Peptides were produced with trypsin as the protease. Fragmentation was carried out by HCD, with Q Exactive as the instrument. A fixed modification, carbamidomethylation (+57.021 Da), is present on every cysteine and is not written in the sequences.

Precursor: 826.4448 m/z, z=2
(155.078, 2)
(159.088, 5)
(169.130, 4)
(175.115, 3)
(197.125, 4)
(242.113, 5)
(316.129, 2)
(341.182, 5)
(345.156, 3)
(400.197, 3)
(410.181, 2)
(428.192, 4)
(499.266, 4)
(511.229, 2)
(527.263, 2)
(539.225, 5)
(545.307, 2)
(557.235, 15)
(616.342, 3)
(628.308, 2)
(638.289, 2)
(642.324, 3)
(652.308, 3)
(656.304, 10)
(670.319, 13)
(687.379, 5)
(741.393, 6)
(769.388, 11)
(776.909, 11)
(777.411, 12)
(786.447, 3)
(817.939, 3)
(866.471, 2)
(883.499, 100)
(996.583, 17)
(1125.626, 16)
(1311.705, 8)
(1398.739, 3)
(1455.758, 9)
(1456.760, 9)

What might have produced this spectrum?
VPGSWEIPVAAGELAR, probability 0.99

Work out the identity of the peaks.
| m/z | ion |
|---|---|
| 242.113 | PGS internal |
| 316.129 | WE internal |
| 341.182 | b4 |
| 428.192 | PGSW internal |
| 499.266 | a5 |
| 527.263 | b5 |
| 545.307 | y5 |
| 557.235 | PGSWE internal |
| 616.342 | y6 |
| 628.308 | a6 |
| 638.289 | b6-H2O |
| 656.304 | b6 |
| 670.319 | PGSWEI internal |
| 687.379 | y7 |
| 741.393 | a7 |
| 769.388 | b7 |
| 776.909 | y15++ |
| 777.411 | y15++ iso1 |
| 786.447 | y8 |
| 866.471 | y9-NH3 |
| 883.499 | y9 |
| 996.583 | y10 |
| 1125.626 | y11 |
| 1311.705 | y12 |
| 1398.739 | y13 |
| 1455.758 | y14 |
| 1456.760 | y14 iso1 |

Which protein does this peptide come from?
6,7-dimethyl-8-ribityllumazine synthase (ribH, O66529), residues 53 to 68.